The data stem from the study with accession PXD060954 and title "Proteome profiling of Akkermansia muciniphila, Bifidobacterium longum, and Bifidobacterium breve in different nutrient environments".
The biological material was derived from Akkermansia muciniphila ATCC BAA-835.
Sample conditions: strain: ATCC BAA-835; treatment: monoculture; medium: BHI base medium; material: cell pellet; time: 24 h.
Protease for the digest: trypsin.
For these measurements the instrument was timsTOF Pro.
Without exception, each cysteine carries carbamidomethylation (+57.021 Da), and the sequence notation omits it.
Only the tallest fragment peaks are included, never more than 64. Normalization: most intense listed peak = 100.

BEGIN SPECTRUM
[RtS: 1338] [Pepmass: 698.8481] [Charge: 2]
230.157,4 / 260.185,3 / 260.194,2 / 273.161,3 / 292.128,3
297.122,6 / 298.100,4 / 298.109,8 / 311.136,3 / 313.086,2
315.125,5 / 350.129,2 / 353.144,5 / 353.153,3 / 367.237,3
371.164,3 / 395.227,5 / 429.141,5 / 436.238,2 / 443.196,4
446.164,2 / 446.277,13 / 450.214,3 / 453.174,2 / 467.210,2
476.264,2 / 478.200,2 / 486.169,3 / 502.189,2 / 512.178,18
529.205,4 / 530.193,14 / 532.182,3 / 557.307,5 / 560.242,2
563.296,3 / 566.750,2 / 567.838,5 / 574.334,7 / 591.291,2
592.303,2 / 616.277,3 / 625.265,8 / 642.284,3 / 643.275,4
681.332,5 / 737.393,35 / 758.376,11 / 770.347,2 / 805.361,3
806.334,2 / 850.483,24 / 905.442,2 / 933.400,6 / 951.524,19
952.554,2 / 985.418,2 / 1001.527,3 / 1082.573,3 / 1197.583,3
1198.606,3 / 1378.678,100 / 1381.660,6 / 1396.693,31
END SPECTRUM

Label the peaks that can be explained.
737.393 → y5
850.483 → y6
951.524 → y7
530.193 → b5-NH3
446.277 → y3
574.334 → y4
297.122 → b3-H2O
933.400 → b8-H2O
557.307 → y4-NH3
429.141 → b4-NH3
315.125 → b3
643.275 → b6-NH3
298.100 → b3-NH3
529.205 → b5-H2O
1082.573 → y8
805.361 → b7-H2O
1197.583 → y9
642.284 → b6-H2O
260.194 → y2
476.264 → y7++
446.164 → b4
806.334 → b7-NH3
591.291 → internal-LYQW

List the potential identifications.
QADMTLYQWLK [99%]